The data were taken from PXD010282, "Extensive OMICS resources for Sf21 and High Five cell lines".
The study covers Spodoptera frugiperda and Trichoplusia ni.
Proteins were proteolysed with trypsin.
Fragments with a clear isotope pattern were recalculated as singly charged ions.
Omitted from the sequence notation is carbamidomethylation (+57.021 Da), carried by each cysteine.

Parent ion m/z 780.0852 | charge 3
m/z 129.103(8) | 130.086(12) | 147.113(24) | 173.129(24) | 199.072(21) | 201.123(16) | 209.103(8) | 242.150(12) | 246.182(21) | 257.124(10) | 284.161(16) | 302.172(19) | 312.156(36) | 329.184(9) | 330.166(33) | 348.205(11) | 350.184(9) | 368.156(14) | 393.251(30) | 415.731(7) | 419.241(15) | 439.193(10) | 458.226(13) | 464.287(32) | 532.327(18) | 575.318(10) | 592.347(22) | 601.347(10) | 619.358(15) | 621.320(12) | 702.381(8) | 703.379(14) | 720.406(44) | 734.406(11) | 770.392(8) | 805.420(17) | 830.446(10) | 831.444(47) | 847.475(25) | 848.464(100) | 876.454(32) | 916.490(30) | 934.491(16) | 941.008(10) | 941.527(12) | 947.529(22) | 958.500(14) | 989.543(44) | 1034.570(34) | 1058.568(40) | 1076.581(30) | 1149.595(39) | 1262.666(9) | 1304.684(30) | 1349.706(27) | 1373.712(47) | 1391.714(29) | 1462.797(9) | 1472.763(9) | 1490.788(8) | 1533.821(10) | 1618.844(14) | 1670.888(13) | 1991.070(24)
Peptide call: [Acetyl]-SSLQPIHALSLDSVQQQAFVK
Confidence: high
Close rivals: none in contention
PTMs: acetylation on the N-terminus
Elemental formula: C104H168N28O33
Precursor error: +0.4 ppm
Backbone bonds with an ion: 17 of 20
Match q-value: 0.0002
Precursor neutral mass: 2337.234 Da
Peak identities:
m/z 129.103(8) "y1-18" | 130.086(12) "y1-17" | 147.113(24) "y1" | 173.129(24) "int SL-28" | 199.072(21) "b2-18" | 201.123(16) "int SL" | 209.103(8) "int HA" | 242.150(12) "int LQ" | 246.182(21) "y2" | 257.124(10) "int QQ" | 284.161(16) "unassigned" | 302.172(19) "a3" | 312.156(36) "b3-18" | 329.184(9) "int SLQ" | 330.166(33) "b3" | 348.205(11) "int PIH" | 350.184(9) "unassigned" | 368.156(14) "unassigned" | 393.251(30) "y3" | 415.731(7) "unassigned" | 419.241(15) "int PIHA" | 439.193(10) "unassigned" | 458.226(13) "b4" | 464.287(32) "y4" | 532.327(18) "int PIHAL" | 575.318(10) "y5-17" | 592.347(22) "y5" | 601.347(10) "unassigned" | 619.358(15) "int PIHALS" | 621.320(12) "unassigned" | 702.381(8) "unassigned" | 703.379(14) "y6-17" | 720.406(44) "y6" | 734.406(11) "unassigned" | 770.392(8) "unassigned" | 805.420(17) "b7" | 830.446(10) "unassigned" | 831.444(47) "y7-17" | 847.475(25) "unassigned" | 848.464(100) "y7" | 876.454(32) "b8" | 916.490(30) "unassigned" | 934.491(16) "unassigned" | 941.008(10) "y17^2" | 941.527(12) "unassigned" | 947.529(22) "y8" | 958.500(14) "unassigned" | 989.543(44) "b9" | 1034.570(34) "y9" | 1058.568(40) "b10-18" | 1076.581(30) "b10" | 1149.595(39) "y10" | 1262.666(9) "y11" | 1304.684(30) "b12" | 1349.706(27) "y12" | 1373.712(47) "b13-18" | 1391.714(29) "b13" | 1462.797(9) "y13" | 1472.763(9) "b14-18" | 1490.788(8) "b14" | 1533.821(10) "y14" | 1618.844(14) "b15" | 1670.888(13) "y15" | 1991.070(24) "y18-18"